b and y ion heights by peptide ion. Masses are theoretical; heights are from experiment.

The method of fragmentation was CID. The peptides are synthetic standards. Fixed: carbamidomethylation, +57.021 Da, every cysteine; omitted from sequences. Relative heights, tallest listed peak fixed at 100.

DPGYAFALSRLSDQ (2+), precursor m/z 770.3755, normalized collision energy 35
	213.087 : 1 b2
	262.103 : 7 y2
	270.108 : 7 b3
	349.135 : 12 y3
	433.172 : 23 b4
	445.241 : 11 y8++
	462.219 : 13 y4
	504.209 : 42 b5
	518.775 : 1 y9++
	539.769 : 18 b10++
	554.293 : 1 y10++
	596.311 : 22 b11++
	618.321 : 33 y5
	635.825 : 3 y11++
	639.828 : 54 b12++
	651.277 : 44 b6
	664.336 : 2 y12++
	697.341 : 100 b13++
	705.353 : 82 y6
	712.862 : 16 y13++
	722.314 : 46 b7
	818.437 : 44 y7
	835.398 : 67 b8
	889.474 : 48 y8
	922.430 : 32 b9
	1036.542 : 62 y9
	1078.532 : 52 b10
	1107.579 : 69 y10
	1191.616 : 88 b11
	1270.643 : 4 y11
	1278.648 : 44 b12
	1327.664 : 4 y12
	1393.675 : 20 b13
	1424.717 : 1 y13

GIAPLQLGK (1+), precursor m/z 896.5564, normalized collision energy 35
	242.150 : 1 b3
	317.218 : 3 y3
	339.203 : 23 b4
	445.277 : 7 y4
	452.287 : 12 b5
	558.361 : 2 y5
	580.345 : 10 b6
	655.414 : 100 y6
	693.429 : 18 b7
	726.451 : 29 y7
	750.451 : 6 b8
	839.535 : 1 y8

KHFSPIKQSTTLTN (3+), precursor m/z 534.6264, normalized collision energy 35
	207.118 : 1 b3++
	234.108 : 22 y2
	250.634 : 1 b4++
	266.161 : 1 b2
	299.161 : 1 b5++
	347.193 : 5 y3
	355.703 : 4 b6++
	413.230 : 4 b3
	419.750 : 6 b7++
	446.740 : 1 y8++
	448.240 : 5 y4
	483.780 : 2 b8++
	500.262 : 3 b4
	503.282 : 1 y9++
	527.296 : 2 b9++
	549.288 : 2 y5
	551.809 : 2 y10++
	577.819 : 8 b10++
	595.325 : 2 y11++
	597.314 : 1 b5
	628.343 : 19 b11++
	636.320 : 1 y6
	668.859 : 2 y12++
	684.885 : 100 b12++
	710.398 : 5 b6
	737.388 : 8 y13++
	764.378 : 3 y7
	838.493 : 1 b7
	892.473 : 2 y8
	966.552 : 1 b8
	1005.557 : 1 y9
	1053.584 : 1 b9
	1102.610 : 1 y10
	1154.632 : 1 b10
	1189.642 : 1 y11

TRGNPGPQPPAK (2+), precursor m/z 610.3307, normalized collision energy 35
	218.150 : 1 y2
	258.156 : 3 b2
	292.151 : 1 b6++
	315.178 : 9 b3
	315.203 : 9 y3
	340.677 : 1 b7++
	347.698 : 1 y7++
	396.224 : 3 y8++
	404.707 : 4 b8++
	412.255 : 72 y4
	429.220 : 22 b4
	453.233 : 8 b9++
	453.246 : 8 y9++
	481.756 : 1 y10++
	501.759 : 3 b10++
	526.273 : 2 b5
	537.278 : 3 b11++
	540.314 : 1 y5
	559.807 : 1 y11++
	583.295 : 15 b6
	637.367 : 4 y6
	680.347 : 2 b7
	694.388 : 2 y7
	791.441 : 22 y8
	808.406 : 100 b8
	905.459 : 3 b9
	905.484 : 3 y9
	962.505 : 6 y10
	1002.512 : 1 b10
	1073.549 : 7 b11
	1118.607 : 1 y11

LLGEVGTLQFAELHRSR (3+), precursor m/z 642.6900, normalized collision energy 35
	209.630 : 1 y3++
	227.175 : 6 b2
	262.151 : 1 y2
	284.197 : 1 b3
	334.701 : 1 y5++
	399.222 : 2 y6++
	413.239 : 4 b4
	434.741 : 1 y7++
	512.308 : 5 b5
	555.311 : 1 y4
	569.329 : 2 b6
	572.305 : 2 y9++
	668.395 : 1 y5
	670.377 : 1 b7
	679.370 : 8 y11++
	707.881 : 33 y12++
	754.909 : 1 b14++
	757.415 : 21 y13++
	783.461 : 1 b8
	797.438 : 1 y6
	821.937 : 4 y14++
	850.447 : 100 y15++
	868.475 : 1 y7
	876.476 : 1 b16++
	911.520 : 1 b9
	1015.543 : 1 y8
	1058.588 : 1 b10

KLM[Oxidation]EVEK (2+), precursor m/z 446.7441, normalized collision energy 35
	147.113 : 27 y1
	242.186 : 10 b2
	276.155 : 11 y2
	326.155 : 2 y5++
	373.691 : 9 b6++
	375.224 : 30 y3
	382.697 : 6 y6++
	389.222 : 17 b3
	504.266 : 17 y4
	518.264 : 23 b4
	617.333 : 22 b5
	651.302 : 49 y5
	746.375 : 46 b6
	764.386 : 100 y6

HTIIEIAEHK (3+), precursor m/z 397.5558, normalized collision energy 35
	120.061 : 5 b2++
	142.589 : 2 y2++
	147.113 : 13 y1
	207.111 : 2 y3++
	233.145 : 5 b4++
	239.114 : 10 b2
	242.629 : 22 y4++
	284.172 : 16 y2
	297.666 : 17 b5++
	299.171 : 58 y5++
	352.198 : 29 b3
	354.208 : 27 b6++
	363.693 : 15 y6++
	389.727 : 33 b7++
	413.214 : 16 y3
	420.235 : 4 y7++
	465.282 : 52 b4
	476.777 : 8 y8++
	484.251 : 100 y4
	522.777 : 19 b9++
	527.301 : 17 y9++
	594.325 : 86 b5
	597.336 : 42 y5
	707.409 : 13 b6
	726.378 : 10 y6
	778.446 : 1 b7
	839.462 : 2 y7
	907.488 : 3 b8